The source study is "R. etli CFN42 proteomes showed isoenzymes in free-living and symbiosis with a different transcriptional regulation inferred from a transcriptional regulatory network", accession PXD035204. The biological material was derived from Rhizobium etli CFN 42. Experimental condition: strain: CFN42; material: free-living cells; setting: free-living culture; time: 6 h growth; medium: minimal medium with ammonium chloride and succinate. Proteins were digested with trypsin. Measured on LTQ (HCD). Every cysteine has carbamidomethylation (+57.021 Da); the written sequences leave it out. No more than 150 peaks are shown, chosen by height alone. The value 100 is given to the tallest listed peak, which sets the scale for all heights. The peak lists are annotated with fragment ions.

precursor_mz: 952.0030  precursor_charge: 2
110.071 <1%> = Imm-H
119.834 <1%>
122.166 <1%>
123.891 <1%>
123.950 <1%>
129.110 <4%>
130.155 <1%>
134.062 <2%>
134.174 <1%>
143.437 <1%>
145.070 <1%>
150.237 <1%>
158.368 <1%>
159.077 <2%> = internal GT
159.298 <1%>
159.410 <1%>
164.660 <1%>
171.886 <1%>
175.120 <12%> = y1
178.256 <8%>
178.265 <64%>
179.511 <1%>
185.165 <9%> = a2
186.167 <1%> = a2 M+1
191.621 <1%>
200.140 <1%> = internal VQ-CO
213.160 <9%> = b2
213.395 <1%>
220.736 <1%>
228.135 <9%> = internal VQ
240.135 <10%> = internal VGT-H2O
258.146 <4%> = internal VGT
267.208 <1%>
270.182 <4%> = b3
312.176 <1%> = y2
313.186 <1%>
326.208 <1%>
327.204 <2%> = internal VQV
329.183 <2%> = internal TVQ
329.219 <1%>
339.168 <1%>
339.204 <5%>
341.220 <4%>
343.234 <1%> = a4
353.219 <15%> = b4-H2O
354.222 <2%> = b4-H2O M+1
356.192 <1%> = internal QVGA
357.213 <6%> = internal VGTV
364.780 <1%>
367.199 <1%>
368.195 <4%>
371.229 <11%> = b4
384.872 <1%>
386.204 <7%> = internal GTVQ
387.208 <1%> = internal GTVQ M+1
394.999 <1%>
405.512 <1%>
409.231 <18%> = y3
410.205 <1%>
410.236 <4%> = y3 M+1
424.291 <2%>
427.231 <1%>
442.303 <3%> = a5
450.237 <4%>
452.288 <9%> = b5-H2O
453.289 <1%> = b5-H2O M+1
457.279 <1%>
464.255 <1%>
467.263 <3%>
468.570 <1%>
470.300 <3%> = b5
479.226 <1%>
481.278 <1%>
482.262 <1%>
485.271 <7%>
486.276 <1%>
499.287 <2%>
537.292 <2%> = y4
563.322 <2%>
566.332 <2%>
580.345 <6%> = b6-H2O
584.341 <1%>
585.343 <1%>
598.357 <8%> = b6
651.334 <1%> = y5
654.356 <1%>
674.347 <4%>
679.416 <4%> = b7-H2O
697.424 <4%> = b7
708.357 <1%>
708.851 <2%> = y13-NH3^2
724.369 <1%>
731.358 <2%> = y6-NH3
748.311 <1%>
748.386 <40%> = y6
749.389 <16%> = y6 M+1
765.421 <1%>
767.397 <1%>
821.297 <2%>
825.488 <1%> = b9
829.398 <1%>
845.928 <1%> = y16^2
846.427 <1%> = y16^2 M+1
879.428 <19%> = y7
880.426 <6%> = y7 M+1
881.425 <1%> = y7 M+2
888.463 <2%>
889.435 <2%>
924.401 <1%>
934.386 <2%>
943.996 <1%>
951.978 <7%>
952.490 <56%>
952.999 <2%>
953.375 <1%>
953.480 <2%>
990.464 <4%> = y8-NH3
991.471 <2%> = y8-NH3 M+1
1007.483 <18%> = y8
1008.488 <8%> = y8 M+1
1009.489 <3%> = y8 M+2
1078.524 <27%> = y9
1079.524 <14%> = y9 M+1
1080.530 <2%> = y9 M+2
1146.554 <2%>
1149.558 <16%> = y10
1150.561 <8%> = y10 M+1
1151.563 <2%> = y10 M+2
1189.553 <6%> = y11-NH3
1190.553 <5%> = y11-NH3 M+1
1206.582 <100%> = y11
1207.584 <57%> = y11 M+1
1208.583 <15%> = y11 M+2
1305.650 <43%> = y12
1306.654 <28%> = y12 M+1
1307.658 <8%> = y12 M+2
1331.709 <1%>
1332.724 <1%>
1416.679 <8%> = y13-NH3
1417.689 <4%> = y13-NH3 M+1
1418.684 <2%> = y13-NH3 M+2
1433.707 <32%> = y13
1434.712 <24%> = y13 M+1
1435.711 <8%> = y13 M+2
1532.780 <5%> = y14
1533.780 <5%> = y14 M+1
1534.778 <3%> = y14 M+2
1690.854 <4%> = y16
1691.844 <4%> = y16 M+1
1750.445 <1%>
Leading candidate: IVGTVQVGAAQMPNQPHR
Posterior probability: 0.99
Alternative assignments: none close
PTMs: none
Chemical formula: C81H135N27O24S
Calculated mass: 1901.9894 Da
Precursor error: +1.1 ppm
Matched intensity: 75%
Cleavages seen: 16 of 17
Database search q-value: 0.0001
Observed mass: 1901.991 Da
Order not fixed by the main ion series: I1-V2